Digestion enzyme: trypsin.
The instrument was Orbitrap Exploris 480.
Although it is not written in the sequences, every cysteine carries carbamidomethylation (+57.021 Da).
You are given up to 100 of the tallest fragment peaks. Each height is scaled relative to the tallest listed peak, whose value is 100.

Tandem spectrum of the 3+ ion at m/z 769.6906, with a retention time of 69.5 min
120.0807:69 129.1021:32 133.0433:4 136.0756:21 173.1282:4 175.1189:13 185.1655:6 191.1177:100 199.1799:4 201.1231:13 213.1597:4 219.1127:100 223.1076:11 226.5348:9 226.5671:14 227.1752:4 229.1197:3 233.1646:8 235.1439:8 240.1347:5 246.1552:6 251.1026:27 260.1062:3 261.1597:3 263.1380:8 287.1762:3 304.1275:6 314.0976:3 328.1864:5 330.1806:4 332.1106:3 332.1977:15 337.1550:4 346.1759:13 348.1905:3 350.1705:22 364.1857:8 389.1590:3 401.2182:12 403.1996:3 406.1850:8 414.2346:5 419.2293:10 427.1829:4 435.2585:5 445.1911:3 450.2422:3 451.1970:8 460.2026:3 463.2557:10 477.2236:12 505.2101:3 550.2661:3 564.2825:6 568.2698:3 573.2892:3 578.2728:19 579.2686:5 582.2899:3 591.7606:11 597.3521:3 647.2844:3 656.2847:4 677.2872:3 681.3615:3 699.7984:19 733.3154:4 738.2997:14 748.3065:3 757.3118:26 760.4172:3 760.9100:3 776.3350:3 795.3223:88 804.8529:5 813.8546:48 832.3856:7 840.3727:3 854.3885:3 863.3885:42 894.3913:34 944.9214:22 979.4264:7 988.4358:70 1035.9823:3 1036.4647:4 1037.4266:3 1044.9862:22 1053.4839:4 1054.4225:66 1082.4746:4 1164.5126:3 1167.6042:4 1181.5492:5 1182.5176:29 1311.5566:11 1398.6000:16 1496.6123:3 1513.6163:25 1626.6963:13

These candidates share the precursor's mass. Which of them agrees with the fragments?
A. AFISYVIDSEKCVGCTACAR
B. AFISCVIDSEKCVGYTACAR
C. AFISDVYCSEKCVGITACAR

Answer: A (AFISYVIDSEKCVGCTACAR). Matched b and y ions: 28 for A, 12 for B and 12 for C.

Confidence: confident, 99%
Ions assigned:
immonium F: 120.0807
immonium C(cam): 133.0433
immonium Y: 136.0756
int IS-CO: 173.1282
y1: 175.1189
int VI-CO: 185.1655
a2: 191.1177
int IS: 201.1231
int VI: 213.1597
b2: 219.1127
int SY-CO: 223.1076
int ID: 229.1197
int FI-CO: 233.1646
int YV-CO: 235.1439
y2: 246.1552
int SY: 251.1026
int CV: 260.1062
int FI: 261.1597
int YV: 263.1380
int DSE-H2O: 314.0976
int VID: 328.1864
int FIS-H2O: 330.1806
int DSE: 332.1106
b3: 332.1977
int ISY-H2O: 346.1759
int FIS: 348.1905
int SYV: 350.1705
int ISY: 364.1857
y3-NH3: 389.1590
b4-H2O: 401.2182
y3: 406.1850
b4: 419.2293
int IDSE: 445.1911
int DSEK: 460.2026
int ISYV: 463.2557
y4: 477.2236
int SEKC: 505.2101
b5-H2O: 564.2825
y5: 578.2728
b5: 582.2899
y10^2+: 591.7606
y11-H2O^2+: 647.2844
y11^2+: 656.2847
b6: 681.3615
y12^2+: 699.7984
y6: 738.2997
y13-H2O^2+: 748.3065
y13^2+: 757.3118
y7: 795.3223
y14-H2O^2+: 804.8529
y14^2+: 813.8546
y15-H2O^2+: 854.3885
y15^2+: 863.3885
y8: 894.3913
y16^2+: 944.9214
y17-H2O^2+: 979.4264
y17^2+: 988.4358
y18-H2O^2+: 1035.9823
y18-NH3^2+: 1036.4647
y18^2+: 1044.9862
y9: 1054.4225
y10-H2O: 1164.5126
y10: 1182.5176
y11: 1311.5566
y12: 1398.6000
y13: 1513.6163
y14: 1626.6963